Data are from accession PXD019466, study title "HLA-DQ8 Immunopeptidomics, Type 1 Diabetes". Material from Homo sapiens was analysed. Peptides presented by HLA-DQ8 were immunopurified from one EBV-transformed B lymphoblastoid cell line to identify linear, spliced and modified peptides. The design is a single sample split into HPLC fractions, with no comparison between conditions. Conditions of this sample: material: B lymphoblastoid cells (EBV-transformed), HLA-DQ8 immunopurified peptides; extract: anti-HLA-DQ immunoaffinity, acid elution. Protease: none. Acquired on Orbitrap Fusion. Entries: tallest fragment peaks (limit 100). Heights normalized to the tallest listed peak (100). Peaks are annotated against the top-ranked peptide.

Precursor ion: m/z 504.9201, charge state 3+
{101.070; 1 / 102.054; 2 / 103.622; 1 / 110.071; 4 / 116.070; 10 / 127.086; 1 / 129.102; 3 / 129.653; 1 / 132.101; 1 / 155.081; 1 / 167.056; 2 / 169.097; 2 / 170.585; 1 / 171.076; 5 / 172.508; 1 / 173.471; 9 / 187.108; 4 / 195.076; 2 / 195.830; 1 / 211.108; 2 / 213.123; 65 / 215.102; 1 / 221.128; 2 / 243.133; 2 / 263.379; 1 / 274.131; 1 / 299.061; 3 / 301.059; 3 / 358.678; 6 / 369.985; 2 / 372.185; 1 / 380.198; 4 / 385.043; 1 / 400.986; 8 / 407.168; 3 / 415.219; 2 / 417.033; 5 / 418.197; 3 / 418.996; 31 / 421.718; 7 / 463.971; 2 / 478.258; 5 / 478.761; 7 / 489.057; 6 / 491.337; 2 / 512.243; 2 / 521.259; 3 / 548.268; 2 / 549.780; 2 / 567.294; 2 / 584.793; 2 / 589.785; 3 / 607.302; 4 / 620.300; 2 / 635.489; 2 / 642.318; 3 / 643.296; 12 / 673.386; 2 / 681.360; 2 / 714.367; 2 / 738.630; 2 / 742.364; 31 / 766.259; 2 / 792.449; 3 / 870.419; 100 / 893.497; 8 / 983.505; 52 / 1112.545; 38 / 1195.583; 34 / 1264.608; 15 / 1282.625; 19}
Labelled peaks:
* 101.070 = Q immonium
* 102.054 = E immonium
* 110.071 = H immonium
* 116.070 = y1
* 127.086 = a2
* 155.081 = b2
* 187.108 = int DV-28
* 213.123 = y2
* 215.102 = int DV
* 243.133 = int IE
* 274.131 = b3-18
* 407.168 = b4
* 548.268 = b10-17^2
* 607.302 = b11^2
* 643.296 = b6
* 714.367 = a7
* 742.364 = b7
* 870.419 = b8
* 983.505 = b9
* 1112.545 = b10
* 1195.583 = b11-18
* 1282.625 = b12-18
Candidate: GPHDVHVQIETSPP
ID confidence: 0.99
Formula: C66H101N19O22 | Calculated mass: 1511.7369 Da | Precursor error: +1.1 ppm | Explained intensity: 68% | Cleavages seen: 10 of 13 | Protein: L-amino-acid oxidase (IL4I1, Q96RQ9) | Species: Homo sapiens | Order taken from the database: G1-P2, H3-D4, V5-H6